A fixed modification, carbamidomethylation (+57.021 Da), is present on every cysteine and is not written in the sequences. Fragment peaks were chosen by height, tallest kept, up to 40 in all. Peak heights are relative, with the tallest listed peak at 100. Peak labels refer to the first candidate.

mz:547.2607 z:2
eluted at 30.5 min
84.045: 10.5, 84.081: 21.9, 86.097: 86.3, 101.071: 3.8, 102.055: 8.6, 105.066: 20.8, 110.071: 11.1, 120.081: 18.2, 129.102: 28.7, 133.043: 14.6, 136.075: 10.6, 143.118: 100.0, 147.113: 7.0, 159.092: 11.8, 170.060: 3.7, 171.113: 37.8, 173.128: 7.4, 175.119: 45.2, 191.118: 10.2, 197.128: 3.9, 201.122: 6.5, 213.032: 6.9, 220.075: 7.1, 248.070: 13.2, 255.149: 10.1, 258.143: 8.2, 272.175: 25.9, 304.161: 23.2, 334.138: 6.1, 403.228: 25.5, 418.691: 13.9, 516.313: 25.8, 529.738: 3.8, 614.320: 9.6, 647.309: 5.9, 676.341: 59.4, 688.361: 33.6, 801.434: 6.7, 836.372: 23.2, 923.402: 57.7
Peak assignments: y1 +R = 175.119 | y2 +E = 304.161 | y3 +V = 403.228 | y4 +L = 516.313 | y5 +C = 676.341 | y6 +C = 836.372 | y6++ = 418.691 | y7 +S = 923.402 | b2 +GL = 171.113 | b3 +S = 258.143 | a2 = 143.118 | internal-LS-CO = 173.128 | internal-LS = 201.122 | internal-SC-CO = 220.075 | internal-SC = 248.070 | imm(E-H2O) = 84.045 | imm(L/I) = 86.097 | imm(E) = 102.055 | imm(C(cam)) = 133.043
Match: GLSCCLVER, probability 0.99
Modifications: only the fixed ones | Precursor error: +1.1 ppm | Bond coverage: 7 of 8 | Taxon: Toxoplasma gondii | Neutral mass: 1092.507 Da

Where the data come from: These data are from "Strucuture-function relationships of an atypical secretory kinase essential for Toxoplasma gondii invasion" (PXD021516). Sampled organism(s): Toxoplasma gondii GT1. Toxoplasma gondii tachyzoites with the rhoptry kinase RON13 knocked down were compared with parental parasites. RON4 was immunoprecipitated and analysed by mass spectrometry to study the RON complex. The study aims to show how RON13 affects phosphorylation and invasion. RON4 immunoprecipitate run into SDS-PAGE gel, in-gel trypsin digestion, nanoLC (Easy nLC 1000, C18) on Q Exactive Plus Orbitrap. The protease here was trypsin. Instrument used: Q Exactive Plus.